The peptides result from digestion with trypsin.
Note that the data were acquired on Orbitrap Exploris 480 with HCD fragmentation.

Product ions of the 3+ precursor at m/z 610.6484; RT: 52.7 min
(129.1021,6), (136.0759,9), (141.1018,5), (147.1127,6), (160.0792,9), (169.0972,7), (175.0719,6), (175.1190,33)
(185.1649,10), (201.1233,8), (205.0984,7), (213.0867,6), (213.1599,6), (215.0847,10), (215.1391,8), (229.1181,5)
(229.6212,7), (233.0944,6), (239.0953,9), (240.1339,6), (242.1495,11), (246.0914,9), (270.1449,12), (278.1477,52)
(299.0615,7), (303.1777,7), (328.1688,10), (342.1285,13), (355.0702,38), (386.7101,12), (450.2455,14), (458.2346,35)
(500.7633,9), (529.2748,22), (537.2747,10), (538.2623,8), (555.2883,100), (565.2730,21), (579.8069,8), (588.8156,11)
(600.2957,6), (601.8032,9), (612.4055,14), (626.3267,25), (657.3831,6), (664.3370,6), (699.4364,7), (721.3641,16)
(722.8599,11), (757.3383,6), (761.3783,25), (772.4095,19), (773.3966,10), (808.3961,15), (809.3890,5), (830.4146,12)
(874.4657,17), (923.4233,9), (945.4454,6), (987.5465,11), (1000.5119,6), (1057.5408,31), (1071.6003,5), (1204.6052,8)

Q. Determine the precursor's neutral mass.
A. 1828.923 Da, the result of (m/z minus 1.00728) times 3.

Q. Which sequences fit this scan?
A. {"VIHHGIDIDGFAPPADR": 0.99}

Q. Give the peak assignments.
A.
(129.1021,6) none, (136.0759,9) none, (141.1018,5) int(AP-CO), (147.1127,6) none, (160.0792,9) none, (169.0972,7) int(AP), (175.0719,6) none, (175.1190,33) y1
(185.1649,10) a2, (201.1233,8) int(ID-CO), (205.0984,7) int(GF), (213.0867,6) none, (213.1599,6) b2, (215.0847,10) none, (215.1391,8) none, (229.1181,5) int(ID)
(229.6212,7) y4++, (233.0944,6) none, (239.0953,9) none, (240.1339,6) none, (242.1495,11) none, (246.0914,9) none, (270.1449,12) none, (278.1477,52) y5++
(299.0615,7) none, (303.1777,7) none, (328.1688,10) none, (342.1285,13) none, (355.0702,38) none, (386.7101,12) b7++, (450.2455,14) none, (458.2346,35) y4
(500.7633,9) b9++, (529.2748,22) b10++, (537.2747,10) y5-H2O, (538.2623,8) y5-NH3, (555.2883,100) y5, (565.2730,21) none, (579.8069,8) none, (588.8156,11) none
(600.2957,6) none, (601.8032,9) none, (612.4055,14) none, (626.3267,25) y6, (657.3831,6) b6, (664.3370,6) none, (699.4364,7) none, (721.3641,16) none
(722.8599,11) none, (757.3383,6) none, (761.3783,25) none, (772.4095,19) b7, (773.3966,10) y7, (808.3961,15) none, (809.3890,5) y15++, (830.4146,12) y8
(874.4657,17) none, (923.4233,9) none, (945.4454,6) y9, (987.5465,11) none, (1000.5119,6) b9, (1057.5408,31) b10, (1071.6003,5) none, (1204.6052,8) b11

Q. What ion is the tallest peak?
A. Peak m/z 555.2883 -> y5: the last 5 residues (PPADR), charge 1+.

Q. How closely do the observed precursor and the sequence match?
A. The calculated m/z is 610.6480, so the error is +0.7 ppm.